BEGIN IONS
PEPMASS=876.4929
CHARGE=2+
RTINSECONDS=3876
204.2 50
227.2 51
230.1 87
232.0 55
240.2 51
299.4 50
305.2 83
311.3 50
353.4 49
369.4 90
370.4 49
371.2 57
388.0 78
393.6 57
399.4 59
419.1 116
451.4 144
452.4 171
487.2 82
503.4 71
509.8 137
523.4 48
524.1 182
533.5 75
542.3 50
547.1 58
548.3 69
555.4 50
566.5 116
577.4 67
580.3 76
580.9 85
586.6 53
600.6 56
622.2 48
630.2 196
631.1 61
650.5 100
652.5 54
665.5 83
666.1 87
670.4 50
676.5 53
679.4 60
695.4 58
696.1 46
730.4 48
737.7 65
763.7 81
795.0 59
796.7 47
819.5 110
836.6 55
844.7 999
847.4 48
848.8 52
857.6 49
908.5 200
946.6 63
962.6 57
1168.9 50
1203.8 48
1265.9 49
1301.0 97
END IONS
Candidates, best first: {"(tmtpro)-FNLNDPFLALQR": "confident"}
Formula: C75[13C]7H127N19[15N]2O21; Theoretical neutral mass: 1750.9691 Da; Bonds covered: 6 of 11; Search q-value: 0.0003; Organism: Mus musculus; Neutral mass: 1750.971 Da; Residues whose order the peaks leave open: N4-D5, P6-F7, A9-R12
Fragment matches: 399.4 = y3-17 | 452.4 = b1 | 487.2 = y4 | 548.3 = b2-18 | 566.5 = b2 | 600.6 = y5 | 679.4 = b3 | 730.4 = y6-17 | 844.7 = y7 | 908.5 = b5 | 1265.9 = b8 | 1301.0 = y11

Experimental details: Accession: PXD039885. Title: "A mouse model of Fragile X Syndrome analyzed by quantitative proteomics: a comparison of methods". The sample under study is from Mus musculus. The sample: material: cerebellum; tmt mix: wild type and Fmr1 knockout. Proteolysis was carried out with trypsin. Acquired on Orbitrap Eclipse with HCD. Fragment masses are of low resolution, good to about 0.5 m/z.